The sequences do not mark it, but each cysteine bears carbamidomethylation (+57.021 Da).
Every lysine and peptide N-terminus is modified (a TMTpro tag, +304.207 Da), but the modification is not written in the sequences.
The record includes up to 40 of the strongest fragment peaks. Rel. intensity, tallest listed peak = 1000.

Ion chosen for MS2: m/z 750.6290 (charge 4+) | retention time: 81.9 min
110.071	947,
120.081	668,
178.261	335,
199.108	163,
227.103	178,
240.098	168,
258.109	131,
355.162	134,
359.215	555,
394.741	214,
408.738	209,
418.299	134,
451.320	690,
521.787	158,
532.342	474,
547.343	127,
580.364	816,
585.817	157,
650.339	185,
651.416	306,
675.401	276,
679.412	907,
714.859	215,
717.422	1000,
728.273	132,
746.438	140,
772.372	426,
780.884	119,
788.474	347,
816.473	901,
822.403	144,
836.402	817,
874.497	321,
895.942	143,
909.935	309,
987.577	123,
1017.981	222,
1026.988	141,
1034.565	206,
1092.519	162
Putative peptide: LNFHPEQEEDQFFSMVHEK
Match confidence: 0.99
PTMs: only the fixed ones
Molecular formula: C123[13C]14H201N29[15N]4O40S
Calculated mass: 2998.4780 Da
Matched intensity: 85%
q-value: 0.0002
Protein match: FAST kinase domain-containing protein 4 (Tbrg4, Q91YM4)
Location: 377-395
Annotated peaks:
451.320,y1+
580.364,y2+
717.422,y3+
359.215,y3++
1034.565,y6+
418.299,b1+
532.342,b2+
679.412,b3+
816.473,b4+
408.738,b4++
521.787,b6++
585.817,b7++
650.339,b8++
714.859,b9++
772.372,b10++
836.402,b11++
909.935,b12++
1026.988,b14++
1017.981,b14-H2O++
651.416,a3+
788.474,a4+
199.108,int PE-CO
227.103,int PE
240.098,int EQ-H2O
258.109,int EQ
355.162,int PEQ
728.273,int PEQEED
110.071,imm(H)
120.081,imm(F)

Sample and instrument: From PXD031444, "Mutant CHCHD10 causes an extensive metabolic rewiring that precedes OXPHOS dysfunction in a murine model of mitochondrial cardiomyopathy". The sample analysed here came from Mus musculus. Conditions of this sample: material: heart. The peptides come from proteins digested with trypsin. Instrument: Orbitrap Fusion Lumos, HCD.